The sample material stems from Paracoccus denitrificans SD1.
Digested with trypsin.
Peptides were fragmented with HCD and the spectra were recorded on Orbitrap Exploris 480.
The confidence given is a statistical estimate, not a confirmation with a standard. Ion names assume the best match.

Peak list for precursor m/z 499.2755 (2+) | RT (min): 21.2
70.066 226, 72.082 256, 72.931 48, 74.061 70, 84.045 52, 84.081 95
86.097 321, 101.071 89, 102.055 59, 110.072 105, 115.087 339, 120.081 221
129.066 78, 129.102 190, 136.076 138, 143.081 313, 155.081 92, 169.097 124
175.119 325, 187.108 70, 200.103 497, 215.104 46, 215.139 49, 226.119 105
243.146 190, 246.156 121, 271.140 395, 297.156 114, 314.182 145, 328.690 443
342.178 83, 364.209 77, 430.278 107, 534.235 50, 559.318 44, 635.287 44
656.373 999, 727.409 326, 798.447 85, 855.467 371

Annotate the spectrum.
ion	m/z
y6	656.373
b3	200.103
y6++	328.690
b4	271.140
y9	855.467
a2	115.087
y7	727.409
y1	175.119
imm(L/I)	86.097
b2	143.081
imm(P)	70.066
a4	243.146
a5	314.182
int AP	169.097
y2	246.156
int GAAP	297.156
y4	430.278
int AG-CO	101.071
y8	798.447
b5	342.178
int AG	129.066
y7++	364.209
imm(E)	102.055
imm(E-H2O)	84.045
y5	559.318

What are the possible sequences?
AAGAAPEALAR (almost certain, 99%)

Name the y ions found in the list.
y1, y2, y4, y5, y6, y7, y8 and y9.

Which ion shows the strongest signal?
The identity of the m/z 656.373 peak is y6: the last 6 residues (PEALAR), charge 1+.

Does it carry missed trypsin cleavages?
The peptide contains none.